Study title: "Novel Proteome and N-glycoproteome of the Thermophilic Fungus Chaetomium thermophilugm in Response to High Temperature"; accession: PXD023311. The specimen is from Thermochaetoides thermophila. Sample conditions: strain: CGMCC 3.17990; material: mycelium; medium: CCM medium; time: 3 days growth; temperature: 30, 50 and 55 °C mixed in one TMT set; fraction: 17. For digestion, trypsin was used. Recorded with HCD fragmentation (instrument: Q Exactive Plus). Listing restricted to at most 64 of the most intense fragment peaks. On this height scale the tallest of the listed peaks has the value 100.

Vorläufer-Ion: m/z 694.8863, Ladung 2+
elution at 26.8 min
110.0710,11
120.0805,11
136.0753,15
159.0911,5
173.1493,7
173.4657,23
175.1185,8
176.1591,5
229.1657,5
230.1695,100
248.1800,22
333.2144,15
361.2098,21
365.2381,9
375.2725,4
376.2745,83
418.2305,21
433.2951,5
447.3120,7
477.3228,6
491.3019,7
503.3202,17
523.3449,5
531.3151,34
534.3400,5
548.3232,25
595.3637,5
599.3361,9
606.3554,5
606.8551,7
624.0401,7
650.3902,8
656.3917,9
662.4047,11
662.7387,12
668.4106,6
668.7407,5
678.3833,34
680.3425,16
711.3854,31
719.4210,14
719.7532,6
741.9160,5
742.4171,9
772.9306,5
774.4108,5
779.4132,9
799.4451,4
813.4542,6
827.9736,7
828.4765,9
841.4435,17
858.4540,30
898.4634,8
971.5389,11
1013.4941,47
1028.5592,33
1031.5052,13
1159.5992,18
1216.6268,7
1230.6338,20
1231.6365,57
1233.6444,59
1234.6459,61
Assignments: {"376.2745": "y1 +K(tmt)", "491.3019": "y2 +D", "548.3232": "y3 +G", "711.3854": "y4 +Y", "858.4540": "y5 +F", "971.5389": "y6 +L", "1028.5592": "y7 +G", "361.2098": "b1 +(tmt)-M", "418.2305": "b2 +G", "531.3151": "b3 +L", "678.3833": "b4 +F", "841.4435": "b5 +Y", "898.4634": "b6 +G", "1013.4941": "b7 +D", "333.2144": "a1", "503.3202": "a3", "650.3902": "a4", "813.4542": "a5", "120.0805": "imm F", "136.0753": "imm Y", "230.1695": "tag ion"}
Proposed peptide: (tmt)-MGLFYGDK(tmt)
Estimated confidence: 99%
Modifications: a TMT 6/10/11-plex tag on the N-terminus and a TMT 6/10/11-plex tag on K8
Precursor error: +0.4 ppm
Bonds covered: 7 of 7
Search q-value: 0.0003
Protein match: 26S proteasome regulatory subunit-like protein (CTHT_0044010, G0S8Z7)
Measured neutral mass: 1387.758 Da